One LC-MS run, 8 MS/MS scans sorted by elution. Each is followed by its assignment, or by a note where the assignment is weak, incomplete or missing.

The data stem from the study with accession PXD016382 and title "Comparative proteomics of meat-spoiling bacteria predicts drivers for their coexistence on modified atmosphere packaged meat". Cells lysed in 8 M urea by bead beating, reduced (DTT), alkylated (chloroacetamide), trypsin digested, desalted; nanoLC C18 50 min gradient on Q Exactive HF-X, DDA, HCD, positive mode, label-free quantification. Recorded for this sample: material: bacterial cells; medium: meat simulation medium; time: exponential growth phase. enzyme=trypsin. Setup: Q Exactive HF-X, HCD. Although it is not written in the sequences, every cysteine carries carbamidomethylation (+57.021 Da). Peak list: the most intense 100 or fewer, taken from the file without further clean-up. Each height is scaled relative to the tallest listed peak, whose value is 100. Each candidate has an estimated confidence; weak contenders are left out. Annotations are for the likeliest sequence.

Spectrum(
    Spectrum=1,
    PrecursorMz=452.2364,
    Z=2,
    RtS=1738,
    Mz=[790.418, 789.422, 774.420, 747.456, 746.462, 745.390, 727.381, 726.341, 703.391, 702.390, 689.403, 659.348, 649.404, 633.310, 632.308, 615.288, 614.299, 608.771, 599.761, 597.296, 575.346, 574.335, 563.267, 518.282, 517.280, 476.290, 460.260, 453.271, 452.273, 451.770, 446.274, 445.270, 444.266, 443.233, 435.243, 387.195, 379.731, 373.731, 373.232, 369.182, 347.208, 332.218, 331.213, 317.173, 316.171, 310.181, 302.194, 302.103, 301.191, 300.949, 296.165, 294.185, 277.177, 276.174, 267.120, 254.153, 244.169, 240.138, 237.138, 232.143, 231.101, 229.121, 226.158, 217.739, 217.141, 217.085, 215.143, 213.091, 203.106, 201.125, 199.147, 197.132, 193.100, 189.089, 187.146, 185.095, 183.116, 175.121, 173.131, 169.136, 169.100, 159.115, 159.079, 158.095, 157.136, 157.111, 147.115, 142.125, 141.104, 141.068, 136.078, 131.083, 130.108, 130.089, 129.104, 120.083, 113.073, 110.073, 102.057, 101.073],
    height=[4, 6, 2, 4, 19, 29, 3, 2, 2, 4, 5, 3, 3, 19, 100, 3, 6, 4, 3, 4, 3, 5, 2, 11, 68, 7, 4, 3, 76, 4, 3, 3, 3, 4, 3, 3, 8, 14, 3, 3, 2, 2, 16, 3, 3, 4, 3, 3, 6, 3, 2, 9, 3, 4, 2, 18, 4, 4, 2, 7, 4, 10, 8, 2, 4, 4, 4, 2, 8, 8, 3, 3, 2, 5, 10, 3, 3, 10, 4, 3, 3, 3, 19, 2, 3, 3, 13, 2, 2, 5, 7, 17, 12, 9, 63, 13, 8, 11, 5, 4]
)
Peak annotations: y1 +R = 175.121 | y2 +G = 232.143 | y3 +V = 331.213 | y4 +E = 460.260 | y5 +G = 517.280 | y6 +D = 632.308 | y7 +I = 745.390 | b2 +GT = 159.079 | b4 +ID = 387.195 | y1-H2O = 157.111 | y1-NH3 = 158.095 | y6-H2O = 614.299 | y6-NH3 = 615.288 | y7-H2O = 727.381 | b2-H2O = 141.068 | b3-H2O = 254.153 | b4-H2O = 369.182 | a2 = 131.083 | a3 = 244.169 | p-H2O^2+ = 443.233 | TI-CO internal = 187.146 | TI-H2O internal = 197.132 | ID-CO internal = 201.125 | TI internal = 215.143 | ID internal = 229.121 | DGE internal = 302.103 | immonium E = 102.057 | y3 M+1 = 332.218 | y5 M+1 = 518.282 | y6 M+1 = 633.310
Assignment: GTIDGEVGR [firm, 99%]
PTMs: none; Elemental formula: C36H62N12O15; Matched intensity: 46%

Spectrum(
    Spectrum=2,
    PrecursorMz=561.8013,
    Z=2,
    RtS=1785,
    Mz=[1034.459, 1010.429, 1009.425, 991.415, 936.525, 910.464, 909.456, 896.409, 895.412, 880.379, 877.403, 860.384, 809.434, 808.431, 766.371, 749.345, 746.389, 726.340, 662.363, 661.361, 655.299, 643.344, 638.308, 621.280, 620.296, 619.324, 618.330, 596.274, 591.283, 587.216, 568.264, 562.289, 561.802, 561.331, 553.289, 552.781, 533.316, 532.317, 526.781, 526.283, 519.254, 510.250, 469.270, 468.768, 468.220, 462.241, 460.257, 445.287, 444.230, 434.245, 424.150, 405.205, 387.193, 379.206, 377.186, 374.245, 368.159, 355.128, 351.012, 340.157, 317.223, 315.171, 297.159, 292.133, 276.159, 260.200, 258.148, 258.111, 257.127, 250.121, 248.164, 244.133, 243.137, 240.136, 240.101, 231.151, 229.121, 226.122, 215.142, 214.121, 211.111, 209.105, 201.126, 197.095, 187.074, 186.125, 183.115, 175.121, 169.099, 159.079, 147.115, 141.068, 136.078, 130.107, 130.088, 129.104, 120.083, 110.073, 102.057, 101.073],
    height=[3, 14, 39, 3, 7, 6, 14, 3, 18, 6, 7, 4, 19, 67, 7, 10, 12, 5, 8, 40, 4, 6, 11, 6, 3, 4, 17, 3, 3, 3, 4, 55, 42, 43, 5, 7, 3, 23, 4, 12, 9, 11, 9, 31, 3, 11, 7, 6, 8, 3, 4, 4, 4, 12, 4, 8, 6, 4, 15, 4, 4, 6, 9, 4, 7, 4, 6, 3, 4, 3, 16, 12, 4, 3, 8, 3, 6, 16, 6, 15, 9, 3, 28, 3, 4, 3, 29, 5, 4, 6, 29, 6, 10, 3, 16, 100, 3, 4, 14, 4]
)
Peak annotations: y1 +K = 147.115 | y2 +I = 260.200 | y3 +G = 317.223 | y4 +G = 374.245 | y5 +A = 445.287 | y6 +S = 532.317 | y7 +E = 661.361 | y8 +F = 808.431 | y9 +K = 936.525 | y9^2+ = 468.768 | y10^2+ +D = 526.283 | b2 +AD = 187.074 | b3 +K = 315.171 | b4 +F = 462.241 | b5 +E = 591.283 | y1-H2O = 129.104 | y1-NH3 = 130.088 | y6-NH3^2+ = 258.148 | y7-H2O = 643.344 | y9-NH3^2+ = 460.257 | b3-H2O = 297.159 | b4-H2O = 444.230 | a2 = 159.079 | a4 = 434.245 | p^2+ = 561.802 | immonium E = 102.057 | immonium F = 120.083 | y1-H2O M+1 = 130.107 | y9^2+ M+1 = 469.270 | y10^2+ M+1 = 526.781 | y6 M+1 = 533.316 | y7 M+1 = 662.363 | y8 M+1 = 809.434
Assignment: ADKFESAGGIK [tentative, 50%]; else ADKFESAGGLK [tentative, 50%]
I/L variants: identical fragment masses.
Probable second peptide in the scan: EVEQQMMTK (2+), giving b2 = 229.121 | y2 = 248.164 | y3 = 379.206 | y4 = 510.250 | y5 = 638.308 | y6 = 766.371 | y7 = 895.412

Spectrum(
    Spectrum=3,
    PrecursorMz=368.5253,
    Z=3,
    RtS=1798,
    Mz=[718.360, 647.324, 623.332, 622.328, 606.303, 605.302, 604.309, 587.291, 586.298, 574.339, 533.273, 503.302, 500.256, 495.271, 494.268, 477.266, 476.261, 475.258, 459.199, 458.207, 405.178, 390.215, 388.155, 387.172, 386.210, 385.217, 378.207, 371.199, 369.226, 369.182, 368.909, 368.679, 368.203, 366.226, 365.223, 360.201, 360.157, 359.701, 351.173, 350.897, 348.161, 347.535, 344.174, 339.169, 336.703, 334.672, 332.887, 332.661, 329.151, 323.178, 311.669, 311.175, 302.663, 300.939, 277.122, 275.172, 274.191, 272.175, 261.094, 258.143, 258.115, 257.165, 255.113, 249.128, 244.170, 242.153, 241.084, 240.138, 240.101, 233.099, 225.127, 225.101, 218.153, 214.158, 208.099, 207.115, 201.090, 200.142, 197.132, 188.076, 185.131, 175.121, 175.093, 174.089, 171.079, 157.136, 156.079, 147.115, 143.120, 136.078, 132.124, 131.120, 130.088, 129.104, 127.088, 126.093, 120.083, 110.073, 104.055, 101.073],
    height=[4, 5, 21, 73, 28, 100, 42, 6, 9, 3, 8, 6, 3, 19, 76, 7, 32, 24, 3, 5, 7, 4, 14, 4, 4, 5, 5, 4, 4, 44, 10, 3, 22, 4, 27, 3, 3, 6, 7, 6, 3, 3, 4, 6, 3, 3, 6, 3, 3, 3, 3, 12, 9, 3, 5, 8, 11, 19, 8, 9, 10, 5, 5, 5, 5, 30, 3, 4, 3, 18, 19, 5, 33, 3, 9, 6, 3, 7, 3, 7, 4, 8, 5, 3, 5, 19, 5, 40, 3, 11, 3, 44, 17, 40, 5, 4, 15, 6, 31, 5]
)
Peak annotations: y1 +K = 147.115 | y4 +DHT = 500.256 | y5 +F = 647.324 | y6 +A = 718.360 | b2 +AI = 185.131 | b4 +NS = 386.210 | b6 +AF = 604.309 | y1-H2O = 129.104 | y1-NH3 = 130.088 | y6-NH3^2+ = 351.173 | b6-H2O = 586.298 | b6-NH3 = 587.291 | a2 = 157.136 | immonium H = 110.073 | immonium F = 120.083
Assignment: AINSAFDHTK [good, 95%]
PTMs: none; Elemental formula: C48H74N14O16; Matched intensity: 18%; Source protein: 2,3-bisphosphoglycerate-independent phosphoglycerate mutase (gpmI, A0A2R7ZYQ7); Protein positions: 96-105

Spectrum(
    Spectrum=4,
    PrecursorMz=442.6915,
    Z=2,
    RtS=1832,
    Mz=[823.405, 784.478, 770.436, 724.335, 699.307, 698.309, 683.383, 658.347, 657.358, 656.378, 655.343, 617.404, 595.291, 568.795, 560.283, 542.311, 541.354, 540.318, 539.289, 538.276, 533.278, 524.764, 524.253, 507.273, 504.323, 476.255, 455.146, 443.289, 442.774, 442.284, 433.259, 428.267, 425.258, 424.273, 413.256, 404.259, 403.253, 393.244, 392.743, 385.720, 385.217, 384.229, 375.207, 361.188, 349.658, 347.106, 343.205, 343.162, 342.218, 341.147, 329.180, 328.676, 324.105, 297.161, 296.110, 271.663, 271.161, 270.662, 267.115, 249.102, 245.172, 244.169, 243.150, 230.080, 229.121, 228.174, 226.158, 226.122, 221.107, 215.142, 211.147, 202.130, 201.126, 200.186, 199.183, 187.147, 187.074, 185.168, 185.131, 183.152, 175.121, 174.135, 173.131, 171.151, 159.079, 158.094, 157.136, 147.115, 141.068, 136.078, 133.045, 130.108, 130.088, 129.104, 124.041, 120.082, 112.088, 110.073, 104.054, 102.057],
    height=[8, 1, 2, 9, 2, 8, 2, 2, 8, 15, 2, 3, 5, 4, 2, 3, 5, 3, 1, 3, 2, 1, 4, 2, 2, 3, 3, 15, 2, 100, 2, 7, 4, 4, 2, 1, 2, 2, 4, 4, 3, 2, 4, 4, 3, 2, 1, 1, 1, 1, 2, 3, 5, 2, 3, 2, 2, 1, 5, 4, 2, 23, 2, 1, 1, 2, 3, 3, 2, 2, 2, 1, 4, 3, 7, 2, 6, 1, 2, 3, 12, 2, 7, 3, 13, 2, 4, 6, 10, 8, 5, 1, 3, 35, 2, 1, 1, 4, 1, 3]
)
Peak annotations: y1 +K = 147.115 | y2 +P = 244.169 | y3 +M = 375.207 | y4 +Y = 538.276 | y5 +C = 698.309 | y5^2+ = 349.658 | b2 +GE = 187.074 | b3 +C = 347.106 | y1-H2O = 129.104 | y1-NH3 = 130.088 | y2-H2O = 226.158 | y5-NH3^2+ = 341.147 | a2 = 159.079 | CYM internal = 455.146 | immonium E = 102.057 | immonium M = 104.054 | immonium C(cam) = 133.045 | immonium Y = 136.078 | y1-H2O M+1 = 130.108 | y2 M+1 = 245.172 | y5 M+1 = 699.307
Assignment: GECYMPK [firm, 98%]
PTMs: only the fixed ones; Elemental formula: C37H57N9O12S2; Matched intensity: 27%

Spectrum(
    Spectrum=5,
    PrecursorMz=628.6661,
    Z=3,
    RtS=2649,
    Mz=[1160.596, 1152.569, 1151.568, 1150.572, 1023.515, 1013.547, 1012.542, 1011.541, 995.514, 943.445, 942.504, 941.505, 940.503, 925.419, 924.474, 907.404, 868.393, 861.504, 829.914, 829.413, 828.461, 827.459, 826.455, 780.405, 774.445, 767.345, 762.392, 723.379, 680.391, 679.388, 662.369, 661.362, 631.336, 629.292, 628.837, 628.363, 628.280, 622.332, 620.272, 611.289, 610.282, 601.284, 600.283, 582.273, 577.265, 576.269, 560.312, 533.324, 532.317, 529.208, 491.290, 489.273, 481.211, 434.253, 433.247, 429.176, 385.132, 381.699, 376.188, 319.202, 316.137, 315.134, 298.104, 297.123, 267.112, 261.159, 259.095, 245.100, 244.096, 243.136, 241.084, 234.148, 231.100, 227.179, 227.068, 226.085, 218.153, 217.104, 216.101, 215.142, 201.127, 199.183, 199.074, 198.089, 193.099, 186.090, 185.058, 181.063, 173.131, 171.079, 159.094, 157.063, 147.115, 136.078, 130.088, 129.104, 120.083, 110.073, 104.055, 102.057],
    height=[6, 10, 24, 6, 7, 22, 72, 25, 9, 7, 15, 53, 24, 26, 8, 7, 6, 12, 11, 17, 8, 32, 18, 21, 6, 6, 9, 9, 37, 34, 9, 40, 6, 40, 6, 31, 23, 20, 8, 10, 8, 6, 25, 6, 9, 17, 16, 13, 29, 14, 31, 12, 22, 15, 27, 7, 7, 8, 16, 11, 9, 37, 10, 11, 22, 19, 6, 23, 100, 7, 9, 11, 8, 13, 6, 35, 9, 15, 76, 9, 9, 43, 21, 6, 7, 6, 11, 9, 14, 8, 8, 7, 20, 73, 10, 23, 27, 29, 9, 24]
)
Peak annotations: y1 +K = 147.115 | y3 +GG = 261.159 | y4 +D = 376.188 | y5 +I = 489.273 | y6 +A = 560.312 | y7 +T = 661.362 | y8 +I = 774.445 | y13 = 1160.596 | y17^2+ = 829.413 | b2 +LI = 227.179 | b10 = 1023.515 | y1-H2O = 129.104 | y1-NH3 = 130.088 | a2 = 199.183 | p^2+ = 942.504 | immonium H = 110.073 | y7 M+1 = 662.369 | y17^2+ M+1 = 829.914
Assignment: LISCHLGNGASITAIDGGK [firm, 99%]
PTMs: only the fixed ones; Elemental formula: C79H134N24O27S; Matched intensity: 17%; Source protein: Acetate kinase (ackA, A0A2R8A1N6); Protein positions: 203-221
Probable second peptide in the scan: NEANFFVNTAK (2+), giving y2 = 218.153 | b2 = 244.096 | b3 = 315.134 | y3 = 319.202 | b4 = 429.176 | y4 = 433.247 | y5 = 532.317 | y6 = 679.388 | y7 = 826.455 | y8 = 940.503 | y9 = 1011.541

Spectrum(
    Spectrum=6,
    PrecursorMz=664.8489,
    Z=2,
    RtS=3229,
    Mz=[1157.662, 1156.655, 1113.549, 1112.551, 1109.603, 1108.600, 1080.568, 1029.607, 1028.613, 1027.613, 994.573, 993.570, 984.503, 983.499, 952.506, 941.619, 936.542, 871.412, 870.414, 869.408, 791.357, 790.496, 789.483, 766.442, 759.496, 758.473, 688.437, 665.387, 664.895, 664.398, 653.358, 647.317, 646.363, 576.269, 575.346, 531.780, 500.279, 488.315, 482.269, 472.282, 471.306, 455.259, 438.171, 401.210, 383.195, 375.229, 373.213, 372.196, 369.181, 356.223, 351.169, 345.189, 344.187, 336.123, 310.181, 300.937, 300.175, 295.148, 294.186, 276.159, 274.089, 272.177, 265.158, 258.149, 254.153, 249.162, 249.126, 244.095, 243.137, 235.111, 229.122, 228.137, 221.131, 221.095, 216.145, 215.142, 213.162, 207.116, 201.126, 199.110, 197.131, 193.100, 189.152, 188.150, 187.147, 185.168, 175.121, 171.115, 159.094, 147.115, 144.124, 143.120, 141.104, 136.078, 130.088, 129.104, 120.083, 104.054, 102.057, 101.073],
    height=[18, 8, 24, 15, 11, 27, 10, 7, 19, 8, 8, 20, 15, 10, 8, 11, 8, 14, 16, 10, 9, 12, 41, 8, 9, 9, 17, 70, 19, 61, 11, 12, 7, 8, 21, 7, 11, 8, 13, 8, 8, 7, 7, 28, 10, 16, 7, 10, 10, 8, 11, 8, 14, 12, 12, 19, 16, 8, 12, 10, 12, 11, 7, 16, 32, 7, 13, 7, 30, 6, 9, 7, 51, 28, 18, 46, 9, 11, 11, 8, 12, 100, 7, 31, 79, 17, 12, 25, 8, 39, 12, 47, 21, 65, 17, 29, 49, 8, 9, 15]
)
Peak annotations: y1 +K = 147.115 | y2 +E = 276.159 | y3 +V = 375.229 | y4 +I = 488.315 | y5 +S = 575.346 | y6 +I = 688.437 | y7 +T = 789.483 | y8 +F = 936.542 | y9 +G = 993.570 | y10 +D = 1108.600 | b2 +GY = 221.095 | b3 +D = 336.123 | y1-H2O = 129.104 | y1-NH3 = 130.088 | y2-H2O = 258.149 | a2 = 193.100 | immonium E = 102.057 | immonium F = 120.083 | immonium Y = 136.078 | y9 M+1 = 994.573 | y10 M+1 = 1109.603
Assignment: GYDGFTISIVEK [firm, 99%]
PTMs: none; Elemental formula: C61H93N13O20; Matched intensity: 31%
Probable second peptide in the scan: TFQDAITYLEK (2+), giving b2 = 249.126 | y5 = 653.358 | y6 = 766.442 | y8 = 952.506 | y9 = 1080.568

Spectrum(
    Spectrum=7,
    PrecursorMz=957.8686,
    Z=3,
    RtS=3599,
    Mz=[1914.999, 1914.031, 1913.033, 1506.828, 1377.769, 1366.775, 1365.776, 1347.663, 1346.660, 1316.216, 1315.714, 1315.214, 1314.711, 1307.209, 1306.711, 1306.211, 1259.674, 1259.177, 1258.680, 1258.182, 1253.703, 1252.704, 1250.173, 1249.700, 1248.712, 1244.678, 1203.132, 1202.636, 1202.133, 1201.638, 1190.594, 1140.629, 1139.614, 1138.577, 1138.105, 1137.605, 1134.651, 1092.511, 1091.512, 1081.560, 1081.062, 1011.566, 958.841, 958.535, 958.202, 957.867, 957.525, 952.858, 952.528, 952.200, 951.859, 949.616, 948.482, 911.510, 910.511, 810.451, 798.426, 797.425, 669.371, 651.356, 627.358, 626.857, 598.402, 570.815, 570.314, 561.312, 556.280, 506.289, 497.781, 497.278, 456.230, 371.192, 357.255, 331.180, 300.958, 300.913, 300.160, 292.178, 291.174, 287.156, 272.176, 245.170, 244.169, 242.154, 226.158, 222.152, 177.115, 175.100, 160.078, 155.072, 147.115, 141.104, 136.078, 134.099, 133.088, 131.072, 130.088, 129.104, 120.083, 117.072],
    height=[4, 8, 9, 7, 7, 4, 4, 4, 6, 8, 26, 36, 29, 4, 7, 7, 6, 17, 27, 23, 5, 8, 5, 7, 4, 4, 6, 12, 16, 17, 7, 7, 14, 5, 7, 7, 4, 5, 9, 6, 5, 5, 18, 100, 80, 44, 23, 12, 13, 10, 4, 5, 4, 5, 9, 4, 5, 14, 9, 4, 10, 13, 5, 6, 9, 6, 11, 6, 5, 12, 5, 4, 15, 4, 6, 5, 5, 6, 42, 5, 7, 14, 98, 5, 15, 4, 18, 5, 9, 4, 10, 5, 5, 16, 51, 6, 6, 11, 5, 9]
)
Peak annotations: y1 +K = 147.115 | y2 +P = 244.169 | y3 +I = 357.255 | y5 +QI = 598.402 | y11 = 1248.712 | y12 +E = 1377.769 | y13 +E = 1506.828 | y14^2+ +L = 810.451 | b4 = 456.230 | b7 +VLE = 797.425 | b8 +I = 910.511 | b9 +T = 1011.566 | b9^2+ = 506.289 | b10 +Q = 1139.614 | b10^2+ = 570.314 | b11 +I = 1252.704 | b11^2+ = 626.857 | b12 +L = 1365.776 | b19^2+ = 1081.062 | b20^2+ +I = 1137.605 | b21^2+ +Q = 1201.638 | b22^2+ +I = 1258.182 | b23^2+ +I = 1314.711 | y1-H2O = 129.104 | y1-NH3 = 130.088 | y2-H2O = 226.158 | b6-NH3 = 651.356 | b9-H2O^2+ = 497.278 | b10-H2O^2+ = 561.312 | b23-NH3^2+ = 1306.211 | p-H2O^3+ = 951.859 | p-NH3^3+ = 952.200 | p^3+ = 957.867 | QI internal = 242.154 | y2 M+1 = 245.170 | b9-H2O^2+ M+1 = 497.781 | b10^2+ M+1 = 570.815 | b11^2+ M+1 = 627.358 | b7 M+1 = 798.426 | b8 M+1 = 911.510 | p-NH3^3+ M+1 = 952.528 | p-NH3^3+ M+2 = 952.858 | p^3+ M+1 = 958.202 | p^3+ M+2 = 958.535 | b19^2+ M+1 = 1081.560 | b20^2+ M+1 = 1138.105 | b21^2+ M+1 = 1202.133 | b21^2+ M+2 = 1202.636 | b21^2+ M+3 = 1203.132 | b11 M+1 = 1253.703 | b22^2+ M+1 = 1258.680 | b22^2+ M+2 = 1259.177 | b22^2+ M+3 = 1259.674 | b23-NH3^2+ M+1 = 1306.711 | b23-NH3^2+ M+2 = 1307.209 | b23^2+ M+1 = 1315.214 | b23^2+ M+2 = 1315.714 | b23^2+ M+3 = 1316.216 | b12 M+1 = 1366.775
Assignment: RPSDVLEITQILEENNATHIQIIPK [firm, 99%]
PTMs: none; Elemental formula: C126H211N35O41; Matched intensity: 70%; Source protein: Pyruvate kinase (pyk, A0A2R8A0K1); Protein positions: 196-220

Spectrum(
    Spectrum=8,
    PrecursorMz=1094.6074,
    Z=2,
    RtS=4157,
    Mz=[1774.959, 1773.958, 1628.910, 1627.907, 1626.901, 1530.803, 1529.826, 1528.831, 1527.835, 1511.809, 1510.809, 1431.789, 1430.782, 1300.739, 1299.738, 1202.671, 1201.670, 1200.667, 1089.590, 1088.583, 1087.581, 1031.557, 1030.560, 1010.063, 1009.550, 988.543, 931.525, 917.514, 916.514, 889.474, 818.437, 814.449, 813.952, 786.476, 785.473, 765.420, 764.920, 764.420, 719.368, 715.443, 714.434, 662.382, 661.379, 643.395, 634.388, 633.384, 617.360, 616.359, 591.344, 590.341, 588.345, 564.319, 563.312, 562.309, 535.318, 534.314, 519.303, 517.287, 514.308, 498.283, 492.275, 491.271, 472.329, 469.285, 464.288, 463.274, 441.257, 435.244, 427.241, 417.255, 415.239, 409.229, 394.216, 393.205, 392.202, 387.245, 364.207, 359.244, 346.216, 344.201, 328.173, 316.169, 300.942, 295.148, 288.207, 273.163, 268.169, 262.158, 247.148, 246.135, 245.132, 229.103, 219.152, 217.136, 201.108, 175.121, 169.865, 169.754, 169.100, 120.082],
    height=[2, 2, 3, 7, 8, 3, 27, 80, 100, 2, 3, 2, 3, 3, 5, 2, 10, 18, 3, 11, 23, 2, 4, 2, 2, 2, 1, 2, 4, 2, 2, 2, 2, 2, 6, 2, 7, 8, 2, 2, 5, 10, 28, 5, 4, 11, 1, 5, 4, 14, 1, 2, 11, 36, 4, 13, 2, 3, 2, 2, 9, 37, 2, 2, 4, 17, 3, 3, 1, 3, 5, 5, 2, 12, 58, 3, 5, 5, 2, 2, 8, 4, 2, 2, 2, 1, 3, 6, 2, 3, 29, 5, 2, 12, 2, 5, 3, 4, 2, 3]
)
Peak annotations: y1 +R = 175.121 | y2 +I = 288.207 | y3 +A = 359.244 | y4 +I = 472.329 | y6 +GN = 643.395 | y7 +A = 714.434 | y8 +A = 785.473 | y9 +M = 916.514 | y10 +N = 1030.560 | y11 +G = 1087.581 | y12 +I = 1200.667 | y13 +V = 1299.738 | y14 +M = 1430.782 | y15 +P = 1527.835 | y15^2+ = 764.420 | y16 +V = 1626.901 | y16^2+ = 813.952 | y17 +F = 1773.958 | y19^2+ +PF = 1009.550 | b3 +VAP = 268.169 | b4 +F = 415.239 | b5 +F = 562.309 | b6 +V = 661.379 | b8 +PM = 889.474 | b9 +V = 988.543 | y15-NH3 = 1510.809 | a4 = 387.245 | a5 = 534.314 | a6 = 633.384 | AP internal = 169.100 | PM-CO internal = 201.108 | PF-CO internal = 217.136 | FV-CO internal = 219.152 | PM internal = 229.103 | PF internal = 245.132 | FV internal = 247.148 | FF internal = 295.148 | APF internal = 316.169 | VPM internal = 328.173 | FVP internal = 344.201 | PFF internal = 392.202 | FFV internal = 394.216 | VPMV internal = 427.241 | PMVI internal = 441.257 | PFFV internal = 491.271 | PMVIG internal = 498.283 | PFFVPM internal = 719.368 | immonium F = 120.082 | PF internal M+1 = 246.135 | PFF internal M+1 = 393.205 | PFFV internal M+1 = 492.275 | a5 M+1 = 535.318 | b5 M+1 = 563.312 | b5 M+2 = 564.319 | a6 M+1 = 634.388 | b6 M+1 = 662.382 | y7 M+1 = 715.443 | y15^2+ M+1 = 764.920 | y15^2+ M+2 = 765.420 | y8 M+1 = 786.476 | y16^2+ M+1 = 814.449 | y9 M+1 = 917.514 | y10 M+1 = 1031.557 | y11 M+1 = 1088.583 | y11 M+2 = 1089.590 | y12 M+1 = 1201.670 | y12 M+2 = 1202.671 | y13 M+1 = 1300.739 | y14 M+1 = 1431.789 | y15-NH3 M+1 = 1511.809 | y15 M+1 = 1528.831 | y15 M+2 = 1529.826 | y16 M+1 = 1627.907 | y16 M+2 = 1628.910 | y17 M+1 = 1774.959
Assignment: VAPFFVPMVIGNMAAGNIAIR [firm, 99%]
PTMs: none; Elemental formula: C101H162N26O24S2; Matched intensity: 88%